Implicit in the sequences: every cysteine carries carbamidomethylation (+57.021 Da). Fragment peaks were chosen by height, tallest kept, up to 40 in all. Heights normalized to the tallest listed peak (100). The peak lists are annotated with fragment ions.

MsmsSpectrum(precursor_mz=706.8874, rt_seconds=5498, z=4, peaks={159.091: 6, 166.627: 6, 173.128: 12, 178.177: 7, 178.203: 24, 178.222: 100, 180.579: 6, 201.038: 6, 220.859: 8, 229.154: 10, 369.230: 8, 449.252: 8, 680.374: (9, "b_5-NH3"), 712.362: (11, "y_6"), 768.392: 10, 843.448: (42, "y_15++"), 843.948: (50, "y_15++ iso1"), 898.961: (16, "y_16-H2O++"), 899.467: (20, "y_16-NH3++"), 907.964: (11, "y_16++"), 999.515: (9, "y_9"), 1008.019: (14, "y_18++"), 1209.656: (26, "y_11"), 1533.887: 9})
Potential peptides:
1) QNK(+114.04)LVLSLEPLEHPLISSPSFFSK (0.90)
Formula: C130H206N32O38; Calculated mass: 2823.5171 Da; Mass error: +1.2 ppm; Share of listed intensity explained: 49%; Backbone bonds with an ion: 6 of 23; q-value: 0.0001; From protein: Telomere-associated protein RIF1 (RIF1, Q5UIP0); Residues whose order the peaks leave open: Q1-L6, S7-L8, P10-H13, P14-L15, I16-S18, P19-K24

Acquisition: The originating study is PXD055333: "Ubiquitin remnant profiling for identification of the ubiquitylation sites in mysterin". Species: Homo sapiens. The sample: strain: HEK293T; material: cells; genotype: mysterin RING finger mutant (H4014N) overexpression; extract: K-ε-GG ubiquitin remnant peptide enrichment. Protein digestion was performed with trypsin. Note that the data were acquired on Orbitrap Fusion Lumos with HCD fragmentation.